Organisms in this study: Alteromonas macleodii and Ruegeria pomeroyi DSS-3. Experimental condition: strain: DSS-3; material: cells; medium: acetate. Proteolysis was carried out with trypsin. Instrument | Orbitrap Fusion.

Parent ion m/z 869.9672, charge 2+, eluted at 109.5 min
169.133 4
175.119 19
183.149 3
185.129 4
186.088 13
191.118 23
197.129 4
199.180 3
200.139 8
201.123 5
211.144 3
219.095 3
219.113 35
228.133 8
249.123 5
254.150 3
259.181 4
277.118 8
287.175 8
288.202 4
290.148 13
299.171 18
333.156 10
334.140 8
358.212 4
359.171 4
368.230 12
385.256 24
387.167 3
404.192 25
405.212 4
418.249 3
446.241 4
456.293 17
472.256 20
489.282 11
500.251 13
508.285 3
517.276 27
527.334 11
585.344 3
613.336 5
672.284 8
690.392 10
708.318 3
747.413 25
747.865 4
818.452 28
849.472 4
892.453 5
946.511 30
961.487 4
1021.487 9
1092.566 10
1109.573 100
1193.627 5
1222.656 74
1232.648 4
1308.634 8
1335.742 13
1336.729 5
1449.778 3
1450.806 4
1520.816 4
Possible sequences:
1) AFANIIYQAGYAAPIR 0.99
Modifications: none; Elemental formula: C82H123N21O21; Precursor error: -0.2 ppm; Explained intensity: 78%; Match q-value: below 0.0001; From protein: Dual-specificity RNA methyltransferase RlmN (rlmN, Q5LN66); Measured neutral mass: 1737.920 Da
Interpreted peaks:
169.133 4 unknown
175.119 19 y1+
183.149 3 internal-PI-CO
185.129 4 unknown
186.088 13 internal-AN
191.118 23 a2+
197.129 4 unknown
199.180 3 unknown
200.139 8 internal-NI-CO
201.123 5 unknown
211.144 3 internal-PI
219.095 3 unknown
219.113 35 b2+
228.133 8 internal-NI
249.123 5 unknown
254.150 3 unknown
259.181 4 unknown
277.118 8 unknown
287.175 8 unknown
288.202 4 y2+
290.148 13 b3+
299.171 18 internal-ANI
333.156 10 internal-FAN
334.140 8 unknown
358.212 4 unknown
359.171 4 unknown
368.230 12 y3-NH3+
385.256 24 y3+
387.167 3 b4-NH3+
404.192 25 b4+
405.212 4 internal-IYQ
418.249 3 unknown
446.241 4 internal-FANI
456.293 17 y4+
472.256 20 unknown
489.282 11 a5+
500.251 13 b5-NH3+
508.285 3 unknown
517.276 27 b5+
527.334 11 y5+
585.344 3 unknown
613.336 5 b6-NH3+
672.284 8 unknown
690.392 10 y6+
708.318 3 unknown
747.413 25 y7+
747.865 4 unknown
818.452 28 y8+
849.472 4 unknown
892.453 5 unknown
946.511 30 y9+
961.487 4 unknown
1021.487 9 unknown
1092.566 10 unknown
1109.573 100 y10+
1193.627 5 unknown
1222.656 74 y11+
1232.648 4 unknown
1308.634 8 unknown
1335.742 13 y12+
1336.729 5 unknown
1449.778 3 y13+
1450.806 4 unknown
1520.816 4 y14+